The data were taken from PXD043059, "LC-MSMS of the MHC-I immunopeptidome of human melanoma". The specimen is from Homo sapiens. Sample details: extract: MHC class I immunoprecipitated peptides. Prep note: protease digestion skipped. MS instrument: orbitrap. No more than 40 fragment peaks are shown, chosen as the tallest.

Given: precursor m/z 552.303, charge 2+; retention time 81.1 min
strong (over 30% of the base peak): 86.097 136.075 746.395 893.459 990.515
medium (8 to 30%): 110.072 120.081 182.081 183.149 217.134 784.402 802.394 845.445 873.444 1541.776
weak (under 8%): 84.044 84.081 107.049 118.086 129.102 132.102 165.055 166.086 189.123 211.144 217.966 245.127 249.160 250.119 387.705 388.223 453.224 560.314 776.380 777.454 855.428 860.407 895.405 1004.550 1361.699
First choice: IPFWRNTAV, confident
Calculated monoisotopic mass: 1102.5924 Da
Bonds covered: 6 of 8
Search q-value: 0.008
Measured neutral mass: 1102.591 Da
Order taken from the database: R5-T7
Fragment matches:
86.097: immonium L/I
990.515: y8
893.459: y7
746.395: y6
120.081: immonium F
802.394: int. PFWRNT
217.134: int. PF-28
183.149: a2
245.127: int. PF
211.144: b2
118.086: y1
560.314: y5
189.123: y2